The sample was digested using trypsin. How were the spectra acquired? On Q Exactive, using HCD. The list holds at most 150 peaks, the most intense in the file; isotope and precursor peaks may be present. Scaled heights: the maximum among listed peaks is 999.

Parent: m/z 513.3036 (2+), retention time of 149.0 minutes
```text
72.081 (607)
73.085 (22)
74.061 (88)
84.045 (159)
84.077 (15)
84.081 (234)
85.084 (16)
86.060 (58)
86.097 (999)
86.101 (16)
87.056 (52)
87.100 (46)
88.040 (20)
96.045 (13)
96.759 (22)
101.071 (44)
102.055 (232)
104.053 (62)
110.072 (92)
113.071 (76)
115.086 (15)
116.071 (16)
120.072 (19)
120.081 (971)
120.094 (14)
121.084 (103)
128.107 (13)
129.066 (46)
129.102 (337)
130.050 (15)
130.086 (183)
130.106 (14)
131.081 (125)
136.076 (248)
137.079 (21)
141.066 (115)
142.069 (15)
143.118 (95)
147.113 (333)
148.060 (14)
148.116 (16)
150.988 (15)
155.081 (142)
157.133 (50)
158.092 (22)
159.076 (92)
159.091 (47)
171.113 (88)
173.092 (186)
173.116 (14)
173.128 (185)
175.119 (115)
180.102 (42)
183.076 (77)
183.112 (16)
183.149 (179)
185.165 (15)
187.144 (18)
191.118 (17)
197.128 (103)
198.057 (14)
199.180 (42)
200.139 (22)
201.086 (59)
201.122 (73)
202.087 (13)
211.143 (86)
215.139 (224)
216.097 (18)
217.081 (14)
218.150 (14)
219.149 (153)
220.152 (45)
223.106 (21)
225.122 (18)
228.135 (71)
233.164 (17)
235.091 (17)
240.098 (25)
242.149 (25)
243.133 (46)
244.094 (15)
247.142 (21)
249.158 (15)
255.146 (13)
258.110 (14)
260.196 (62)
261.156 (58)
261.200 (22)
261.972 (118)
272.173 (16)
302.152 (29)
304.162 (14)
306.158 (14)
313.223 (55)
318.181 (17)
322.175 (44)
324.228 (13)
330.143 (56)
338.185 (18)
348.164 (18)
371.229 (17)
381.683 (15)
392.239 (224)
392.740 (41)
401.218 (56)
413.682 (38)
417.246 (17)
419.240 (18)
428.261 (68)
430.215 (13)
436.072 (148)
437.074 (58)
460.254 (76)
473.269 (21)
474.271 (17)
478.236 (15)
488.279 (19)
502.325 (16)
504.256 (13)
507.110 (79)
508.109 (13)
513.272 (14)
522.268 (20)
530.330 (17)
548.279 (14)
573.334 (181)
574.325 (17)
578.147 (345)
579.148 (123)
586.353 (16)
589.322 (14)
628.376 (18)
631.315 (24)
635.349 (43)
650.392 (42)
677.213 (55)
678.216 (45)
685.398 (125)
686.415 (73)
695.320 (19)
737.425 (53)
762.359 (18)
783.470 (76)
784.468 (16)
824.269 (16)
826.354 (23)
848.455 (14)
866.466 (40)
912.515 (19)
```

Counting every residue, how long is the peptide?
The peptide is 9 residues long.

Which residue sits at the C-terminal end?
Lysine, symbol K.

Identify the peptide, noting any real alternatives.
ELPLLAQNK
Assignment confidence: 99%

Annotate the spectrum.
immonium E-H2O 84.045 | immonium K-NH3 84.081 | immonium K-NH3 M+1 85.084 | immonium L/I 86.097 | immonium N 87.056 | immonium L/I M+1 87.100 | immonium Q 101.071 | a1 102.055 | y1-H2O 129.102 | y1-NH3 130.086 | y1-H2O M+1 130.106 | y1 147.113 | y1 M+1 148.116 | a2 215.139 | b2-H2O 225.122 | b2 243.133 | y2 261.156 | b3-H2O 322.175 | int. LPL 324.228 | y7 2+ 392.239 | y7 2+ M+1 392.740 | y4 460.254 | y5 573.334 | y6 686.415 | y7 783.470 | y7 M+1 784.468

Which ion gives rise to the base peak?
m/z 86.097 = immonium L/I; the immonium ion of leucine or isoleucine.